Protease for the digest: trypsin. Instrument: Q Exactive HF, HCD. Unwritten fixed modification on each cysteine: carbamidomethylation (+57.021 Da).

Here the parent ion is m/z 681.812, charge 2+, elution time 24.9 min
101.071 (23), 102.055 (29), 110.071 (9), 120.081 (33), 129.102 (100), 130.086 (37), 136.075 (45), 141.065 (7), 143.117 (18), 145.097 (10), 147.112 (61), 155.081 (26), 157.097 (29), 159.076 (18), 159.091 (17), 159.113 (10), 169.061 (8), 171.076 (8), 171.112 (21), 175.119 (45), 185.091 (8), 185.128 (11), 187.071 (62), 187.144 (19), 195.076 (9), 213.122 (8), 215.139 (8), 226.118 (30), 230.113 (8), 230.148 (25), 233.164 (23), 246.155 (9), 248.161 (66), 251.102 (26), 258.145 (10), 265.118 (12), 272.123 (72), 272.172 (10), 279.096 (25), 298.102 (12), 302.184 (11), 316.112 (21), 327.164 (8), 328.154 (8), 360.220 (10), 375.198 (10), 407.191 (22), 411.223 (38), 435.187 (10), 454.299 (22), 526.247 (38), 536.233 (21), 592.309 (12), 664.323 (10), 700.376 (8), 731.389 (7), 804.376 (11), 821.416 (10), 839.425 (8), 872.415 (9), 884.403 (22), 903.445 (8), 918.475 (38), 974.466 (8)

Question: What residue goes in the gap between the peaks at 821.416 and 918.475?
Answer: Difference 97.059, in line with proline (P) (residue mass 97.053).

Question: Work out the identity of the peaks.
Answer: y1 (147.112), y4 (360.220), y6 (592.309), y8 (821.416), y9 (918.475), b2 (187.071), b3 (316.112), y1-H2O (129.102), y1-NH3 (130.086), b2-H2O (169.061), b3-H2O (298.102), a1 (102.055), a2 (159.076), int(PTQ) (327.164), imm. Q (101.071)

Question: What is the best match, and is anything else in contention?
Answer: (+42.01)-SGEEPTQTMGGVK
Reliability: almost certain, 99%
Lower-ranked matches: none

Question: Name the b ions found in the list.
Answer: b2 and b3.